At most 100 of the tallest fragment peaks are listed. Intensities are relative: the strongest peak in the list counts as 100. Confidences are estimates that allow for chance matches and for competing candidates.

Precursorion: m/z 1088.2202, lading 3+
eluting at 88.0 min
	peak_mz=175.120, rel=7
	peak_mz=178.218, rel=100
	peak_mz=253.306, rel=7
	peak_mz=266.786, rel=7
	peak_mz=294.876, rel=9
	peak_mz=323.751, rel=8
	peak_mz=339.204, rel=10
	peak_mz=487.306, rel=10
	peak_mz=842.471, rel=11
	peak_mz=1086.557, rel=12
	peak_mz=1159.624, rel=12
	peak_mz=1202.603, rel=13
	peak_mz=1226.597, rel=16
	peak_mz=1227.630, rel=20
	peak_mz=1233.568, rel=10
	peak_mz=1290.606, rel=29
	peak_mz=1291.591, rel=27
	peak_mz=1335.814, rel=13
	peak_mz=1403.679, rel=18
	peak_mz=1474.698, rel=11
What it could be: {"QLK(gg)EAQVQYPLQTFAIGM(ox)EDSPDLLAAR": 0.90}
Modified residues: a diglycine remnant of ubiquitin on K3 and oxidation on M18 | Chemical formula: C143H228N38O47S | Theoretical neutral mass: 3261.6340 Da | Precursor error: +1.5 ppm | Share of listed intensity explained: 39% | Backbone bonds with an ion: 8 of 27 | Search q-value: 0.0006 | Protein match: Asparagine synthetase [glutamine-hydrolyzing] (ASNS, P08243) | Protein positions: 273-300 | Observed mass: 3261.639 Da | Residues the ladder does not order: Q1-Y9, P10-F14, E19-D20, S21-A27
Ions assigned:
y1 175.120
y8 842.471
y10 1086.557
y11 1233.568
y12 1290.606
y13 1403.679
y14 1474.698
b9 1202.603
y12-CH4SO 1226.597
PLQ internal 339.204

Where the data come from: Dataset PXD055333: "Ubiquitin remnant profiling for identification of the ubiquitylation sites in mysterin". The material is from Homo sapiens. Recorded for this sample: strain: HEK293T; material: cells; genotype: mysterin wild type overexpression; extract: K-ε-GG ubiquitin remnant peptide enrichment. Proteolysis: trypsin. Instrument = Orbitrap Fusion Lumos; fragmentation = HCD.